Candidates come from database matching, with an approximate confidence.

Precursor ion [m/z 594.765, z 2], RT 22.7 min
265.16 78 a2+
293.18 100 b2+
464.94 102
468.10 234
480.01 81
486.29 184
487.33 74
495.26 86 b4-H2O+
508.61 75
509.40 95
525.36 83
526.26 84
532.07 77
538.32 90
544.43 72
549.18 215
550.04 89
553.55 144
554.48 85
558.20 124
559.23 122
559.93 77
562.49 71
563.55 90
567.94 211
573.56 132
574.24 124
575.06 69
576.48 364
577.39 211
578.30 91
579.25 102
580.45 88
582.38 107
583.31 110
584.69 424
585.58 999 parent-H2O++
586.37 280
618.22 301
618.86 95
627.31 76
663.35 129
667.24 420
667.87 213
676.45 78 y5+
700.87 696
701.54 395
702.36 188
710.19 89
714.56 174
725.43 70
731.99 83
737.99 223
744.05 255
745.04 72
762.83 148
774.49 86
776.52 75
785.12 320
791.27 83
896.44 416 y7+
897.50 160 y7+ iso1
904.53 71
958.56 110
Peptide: YEGYWLDDK, high
Mods: none; Elemental formula: C56H73N11O18; Share of listed intensity explained: 18%; Backbone bonds with an ion: 2 of 8; From protein: MORN_repeat-containing_protein_1 (LINF_300038800, A0A6L0XK33); Location: 215-223; Taxon: Leishmania infantum; Residues whose order the peaks leave open: Y1-E2, G3-Y4, W5-K9

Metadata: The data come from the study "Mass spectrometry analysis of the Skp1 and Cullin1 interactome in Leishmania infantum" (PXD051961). Sample origin: Leishmania infantum. Conditions of this sample: material: promastigote cells; genotype: parental Cas9 T7 (untagged control); treatment: anti-myc pull-down, no bait (control); extract: anti-myc immunoprecipitate, on-bead tryptic digest. The sample was digested using trypsin. Acquired on LTQ Orbitrap Velos with CID. The fragment scans are low resolution (about ±0.5 m/z).